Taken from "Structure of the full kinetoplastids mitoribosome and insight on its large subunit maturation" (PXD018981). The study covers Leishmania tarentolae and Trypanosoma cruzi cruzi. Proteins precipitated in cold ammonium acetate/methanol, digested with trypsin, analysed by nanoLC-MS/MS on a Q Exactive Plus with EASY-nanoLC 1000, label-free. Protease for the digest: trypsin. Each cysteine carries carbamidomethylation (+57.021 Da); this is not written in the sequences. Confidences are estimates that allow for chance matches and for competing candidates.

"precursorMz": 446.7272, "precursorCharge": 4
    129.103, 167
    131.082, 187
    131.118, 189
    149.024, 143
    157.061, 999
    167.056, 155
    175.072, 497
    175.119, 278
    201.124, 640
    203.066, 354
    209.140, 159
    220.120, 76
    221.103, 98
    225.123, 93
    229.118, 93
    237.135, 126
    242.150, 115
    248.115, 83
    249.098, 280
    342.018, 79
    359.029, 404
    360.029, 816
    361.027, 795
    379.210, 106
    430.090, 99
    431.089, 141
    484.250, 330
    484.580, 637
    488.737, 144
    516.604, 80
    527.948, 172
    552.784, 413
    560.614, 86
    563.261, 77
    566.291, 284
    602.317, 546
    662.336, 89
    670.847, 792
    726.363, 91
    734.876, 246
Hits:
1) SDIQHVKQERDCIR: near certain
PTMs: only the fixed ones; Chemical formula: C72H122N26O25S; Error: +0.1 ppm; Share of listed intensity explained: 36%; Source protein: pyruvate dehydrogenase (acetyl-transferring) (LtaPh_1813400, A0A640KF87); Species: Leishmania tarentolae; Stretches of unproven order: Q8-R10, D11-I13
Peak labels:
175.072  a2
175.119  y1
203.066  b2
379.210  int. IQH
488.737  y7++
527.948  y12+++
552.784  y8++
563.261  y4
566.291  y13+++
602.317  y9++
670.847  y10++
726.363  y11-NH3++
734.876  y11++